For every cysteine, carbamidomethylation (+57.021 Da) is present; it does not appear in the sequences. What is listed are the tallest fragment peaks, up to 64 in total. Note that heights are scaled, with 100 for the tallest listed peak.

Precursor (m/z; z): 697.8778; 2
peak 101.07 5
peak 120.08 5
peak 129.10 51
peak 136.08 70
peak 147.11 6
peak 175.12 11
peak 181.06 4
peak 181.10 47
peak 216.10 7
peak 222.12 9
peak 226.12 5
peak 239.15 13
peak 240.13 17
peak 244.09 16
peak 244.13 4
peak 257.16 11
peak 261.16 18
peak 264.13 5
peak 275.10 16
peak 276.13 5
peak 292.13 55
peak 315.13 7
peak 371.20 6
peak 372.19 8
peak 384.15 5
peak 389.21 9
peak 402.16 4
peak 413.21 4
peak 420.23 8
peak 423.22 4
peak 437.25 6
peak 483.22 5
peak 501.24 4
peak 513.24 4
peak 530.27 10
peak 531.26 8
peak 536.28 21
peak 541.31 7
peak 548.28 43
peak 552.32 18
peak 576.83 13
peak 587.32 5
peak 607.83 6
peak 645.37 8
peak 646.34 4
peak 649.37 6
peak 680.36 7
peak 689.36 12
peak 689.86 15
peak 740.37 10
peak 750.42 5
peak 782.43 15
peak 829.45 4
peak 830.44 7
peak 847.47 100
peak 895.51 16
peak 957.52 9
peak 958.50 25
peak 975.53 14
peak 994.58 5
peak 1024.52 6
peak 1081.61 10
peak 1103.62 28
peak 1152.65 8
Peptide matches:
  YQKQPTIFQNK (99%)
Molecular formula: C64H99N17O18; Explained intensity: 69%; Protein match: Small ribosomal subunit protein uS17 (RPS11, P62280); Location: 10-20; Observed mass: 1393.741 Da; Residues the ladder does not order: Y1-Q2
Peak assignments: {"y7": 847.47, "imm Y": 136.08, "b2": 292.13, "y1-H2O": 129.10, "b4": 548.28, "y9": 1103.62, "y8-NH3": 958.50, "y4": 536.28, "y2": 261.16, "y9^2": 552.32, "b2-NH3": 275.10, "p-NH3^2+i": 689.86, "y8": 975.53, "p-NH3^2": 689.36, "QK internal": 257.16, "b4-H2O": 530.27, "y8-H2O": 957.52, "y3": 389.21, "b4-NH3": 531.26, "y3-NH3": 372.19, "b3": 420.23, "y7-NH3": 830.44, "y1": 147.11, "y10-NH3^2": 607.83, "y5": 649.37, "y3-H2O": 371.20, "PTIFQ internal": 587.32, "a2": 264.13, "y6": 750.42, "QP internal": 226.12, "imm Q": 101.07, "FQ internal": 276.13, "imm F": 120.08, "y2-NH3": 244.13, "y7-H2O": 829.45}

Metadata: This one is from Homo sapiens. Frag. method: HCD.